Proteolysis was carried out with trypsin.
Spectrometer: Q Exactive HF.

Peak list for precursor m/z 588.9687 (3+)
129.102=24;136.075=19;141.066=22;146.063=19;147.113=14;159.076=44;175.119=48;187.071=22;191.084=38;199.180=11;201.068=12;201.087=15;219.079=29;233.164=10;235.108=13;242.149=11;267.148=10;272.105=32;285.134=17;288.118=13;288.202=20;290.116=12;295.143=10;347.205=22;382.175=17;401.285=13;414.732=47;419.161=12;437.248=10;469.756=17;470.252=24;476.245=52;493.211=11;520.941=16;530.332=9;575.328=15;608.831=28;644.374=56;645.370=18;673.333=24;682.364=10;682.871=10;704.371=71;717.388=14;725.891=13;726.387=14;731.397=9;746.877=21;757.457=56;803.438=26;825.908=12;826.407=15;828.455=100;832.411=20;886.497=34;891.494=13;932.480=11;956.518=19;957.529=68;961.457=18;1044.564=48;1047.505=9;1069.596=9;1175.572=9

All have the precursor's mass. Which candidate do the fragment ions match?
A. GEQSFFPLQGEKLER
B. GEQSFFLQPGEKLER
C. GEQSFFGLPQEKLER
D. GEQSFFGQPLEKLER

The peptide is GEQSFFLQPGEKLER (B). For the b and y ions, the match counts are 7 for A, 10 for B, 6 for C and 6 for D.

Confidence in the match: 0.99
Fragment annotation:
* 159.076 = a2
* 175.119 = y1
* 187.071 = b2
* 382.175 = internal SFF
* 414.732 = y7^2
* 469.756 = y8-18^2
* 470.252 = y8-17^2
* 608.831 = y10^2
* 682.364 = y11^2
* 682.871 = y11^2 13C
* 717.388 = y12-17^2
* 725.891 = y12^2
* 726.387 = y12^2 13C
* 731.397 = y6
* 828.455 = y7
* 956.518 = y8
* 1069.596 = y9
Further peaks fit a co-eluting peptide: MSAEINEIIR [z=2] - b2 219.079, y2 288.202, b3 290.116, y3 401.285, b4 419.161, y4 530.332, y5 644.374, y6 757.457, y7 886.497, y8 957.529, y9 1044.564